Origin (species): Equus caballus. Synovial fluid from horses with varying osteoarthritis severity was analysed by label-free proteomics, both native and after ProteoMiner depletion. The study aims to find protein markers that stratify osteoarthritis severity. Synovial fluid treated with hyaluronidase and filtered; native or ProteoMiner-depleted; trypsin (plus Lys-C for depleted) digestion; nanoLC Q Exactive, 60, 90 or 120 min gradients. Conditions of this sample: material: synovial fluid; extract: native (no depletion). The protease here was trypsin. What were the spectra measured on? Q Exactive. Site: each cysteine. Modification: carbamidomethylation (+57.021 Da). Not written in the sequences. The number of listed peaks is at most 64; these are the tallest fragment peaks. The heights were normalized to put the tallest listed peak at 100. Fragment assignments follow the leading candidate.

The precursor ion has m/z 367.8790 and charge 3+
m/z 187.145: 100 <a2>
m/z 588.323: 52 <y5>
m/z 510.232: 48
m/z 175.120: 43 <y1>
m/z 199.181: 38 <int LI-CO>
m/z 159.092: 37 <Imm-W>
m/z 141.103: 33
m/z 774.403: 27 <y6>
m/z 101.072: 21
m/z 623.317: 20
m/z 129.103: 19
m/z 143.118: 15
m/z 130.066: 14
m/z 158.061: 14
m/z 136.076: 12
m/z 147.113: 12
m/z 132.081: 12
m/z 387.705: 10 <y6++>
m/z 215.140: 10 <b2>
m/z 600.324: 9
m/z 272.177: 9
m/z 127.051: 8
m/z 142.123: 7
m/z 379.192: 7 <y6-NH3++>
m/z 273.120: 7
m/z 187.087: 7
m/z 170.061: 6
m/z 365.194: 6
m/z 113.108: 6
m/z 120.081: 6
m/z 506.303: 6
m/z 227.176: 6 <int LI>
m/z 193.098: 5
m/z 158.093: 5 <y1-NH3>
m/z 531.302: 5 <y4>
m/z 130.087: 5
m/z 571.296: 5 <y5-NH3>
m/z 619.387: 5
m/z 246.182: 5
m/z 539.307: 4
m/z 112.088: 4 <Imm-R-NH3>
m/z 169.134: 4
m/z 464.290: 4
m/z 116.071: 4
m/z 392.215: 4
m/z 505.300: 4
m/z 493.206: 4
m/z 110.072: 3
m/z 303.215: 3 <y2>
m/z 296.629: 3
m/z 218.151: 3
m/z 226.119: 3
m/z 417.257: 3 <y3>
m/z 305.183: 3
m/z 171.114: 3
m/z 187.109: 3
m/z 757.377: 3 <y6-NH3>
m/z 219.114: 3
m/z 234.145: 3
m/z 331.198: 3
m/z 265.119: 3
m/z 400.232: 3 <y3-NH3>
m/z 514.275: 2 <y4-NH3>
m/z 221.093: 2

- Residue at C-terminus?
  R, that is, arginine.

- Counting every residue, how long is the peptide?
  Its length is 9 residues.

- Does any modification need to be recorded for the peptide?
  Nope.

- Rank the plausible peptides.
  * TLIWGNNKR [very high]

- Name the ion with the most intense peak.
  Ion: a2. m/z: 187.145. Corresponds to the first 2 residues (TL), charge 1+, minus CO.

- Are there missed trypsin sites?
  1; cleavage was missed after K8.

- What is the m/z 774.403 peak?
  m/z 774.403 is due to y6, that is, the last 6 residues (WGNNKR), charge 1+.